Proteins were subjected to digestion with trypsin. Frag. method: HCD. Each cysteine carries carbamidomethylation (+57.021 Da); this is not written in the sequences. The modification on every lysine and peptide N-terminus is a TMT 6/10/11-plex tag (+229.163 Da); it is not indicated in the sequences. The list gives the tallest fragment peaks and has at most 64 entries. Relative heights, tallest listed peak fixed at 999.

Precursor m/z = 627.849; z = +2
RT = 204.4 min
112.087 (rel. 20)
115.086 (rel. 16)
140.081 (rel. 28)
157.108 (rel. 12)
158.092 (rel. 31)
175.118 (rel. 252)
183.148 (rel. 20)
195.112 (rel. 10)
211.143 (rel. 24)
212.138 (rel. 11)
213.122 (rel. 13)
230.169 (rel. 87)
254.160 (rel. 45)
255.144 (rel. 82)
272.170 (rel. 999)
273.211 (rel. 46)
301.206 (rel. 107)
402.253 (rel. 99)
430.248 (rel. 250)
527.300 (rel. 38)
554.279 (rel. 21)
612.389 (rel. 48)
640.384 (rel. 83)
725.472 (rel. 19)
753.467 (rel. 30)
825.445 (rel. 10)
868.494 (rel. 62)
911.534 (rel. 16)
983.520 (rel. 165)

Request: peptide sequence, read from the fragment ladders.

Neutral precursor mass: 1253.683 Da, from m/z 627.849 at charge 2+.

y-ion series, C-terminus onward, starting at 19.018 (water plus a proton):
y1 175.118: +156.100 = R
y2 272.170: +97.052 = P
y(n) 825.445: +553.275 = an open gap
Gap between the last y ion and the whole peptide (MH+): 429.25 = tentatively A + E, after taking off the terminal +229.16, order unknown

b series, read from the N-terminus, starting from a proton (1.007):
b1 301.206: +300.199 = A with the terminal +229.16
b2 430.248: +129.042 = E
b3 527.300: +97.052 = P
b4 640.384: +113.084 = L/I
b5 753.467: +113.083 = L/I
b6 868.494: +115.027 = D
b7 983.520: +115.026 = D
Step from the final b ion to the whole peptide (MH+ - H2O): 253.16 = tentatively P + R, order unknown

The match is the peptide AEPLIDDPR. Its calculated mass is 1253.682 Da. The mass differences alone cannot distinguish L from I.

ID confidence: 99%
Peak annotations:
| m/z | ion |
|---|---|
| 272.170 | y2 |
| 175.118 | y1 |
| 430.248 | b2 |
| 983.520 | b7 |
| 301.206 | b1 |
| 402.253 | a2 |
| 230.169 | whole tag |
| 640.384 | b4 |
| 255.144 | y2-NH3 |
| 868.494 | b6 |
| 612.389 | a4 |
| 273.211 | a1 |
| 254.160 | y2-H2O |
| 527.300 | b3 |
| 158.092 | y1-NH3 |
| 753.467 | b5 |
| 211.143 | PL internal |
| 554.279 | PLIDD internal |
| 112.087 | immonium R-NH3 |
| 183.148 | PL-CO internal |
| 725.472 | a5 |
| 157.108 | y1-H2O |
| 825.445 | y7 |